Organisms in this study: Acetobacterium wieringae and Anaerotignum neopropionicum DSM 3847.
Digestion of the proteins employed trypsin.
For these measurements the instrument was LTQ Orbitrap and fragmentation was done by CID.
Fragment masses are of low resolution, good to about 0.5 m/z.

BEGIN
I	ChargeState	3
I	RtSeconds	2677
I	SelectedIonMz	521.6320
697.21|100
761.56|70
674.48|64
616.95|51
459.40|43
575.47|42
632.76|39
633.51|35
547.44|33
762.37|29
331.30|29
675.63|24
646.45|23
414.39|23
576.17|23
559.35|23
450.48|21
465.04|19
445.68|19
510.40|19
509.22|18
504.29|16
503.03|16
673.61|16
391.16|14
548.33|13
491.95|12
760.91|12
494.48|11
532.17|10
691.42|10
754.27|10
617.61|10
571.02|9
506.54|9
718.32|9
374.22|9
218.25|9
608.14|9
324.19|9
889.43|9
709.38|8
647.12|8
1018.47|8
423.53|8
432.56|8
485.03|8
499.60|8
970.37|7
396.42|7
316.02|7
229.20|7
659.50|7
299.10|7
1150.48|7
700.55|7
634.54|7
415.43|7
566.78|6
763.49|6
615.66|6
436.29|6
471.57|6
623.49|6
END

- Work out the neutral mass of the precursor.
  Computed: 1561.874 Da. Method: (m/z − 1.00728) × 3.

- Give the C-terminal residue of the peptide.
  Lysine, K.

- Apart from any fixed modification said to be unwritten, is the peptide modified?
  Nope.

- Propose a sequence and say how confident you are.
  GLKDLFKDVTDLAK, probability 99%

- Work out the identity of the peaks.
  218.25 (y2); 331.30 (y3); 547.44 (y5); 646.45 (y6); 761.56 (y7); 445.68 (y8^2+); 575.47 (y10^2+); 632.76 (y11^2+); 697.21 (y12^2+); 465.04 (y12^3+); 503.03 (y13^3+); 414.39 (b4); 674.48 (b6); 459.40 (b8^2+); 509.22 (b9^2+); 559.35 (b10^2+); 616.95 (b11^2+); 673.61 (b12^2+); 709.38 (b13^2+); 396.42 (b4-H2O); 450.48 (b8-H2O^2+); 608.14 (b11-H2O^2+); 415.43 (b4 isotope); 548.33 (y5 isotope); 675.63 (b6 isotope); 762.37 (y7 isotope)

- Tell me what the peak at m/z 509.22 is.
  m/z 509.22 is b9^2+: the first 9 residues (GLKDLFKDV), charge 2+.

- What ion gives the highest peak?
  The peak at m/z 697.21 is the ion y12^2+, which here means the last 12 residues (KDLFKDVTDLAK), charge 2+.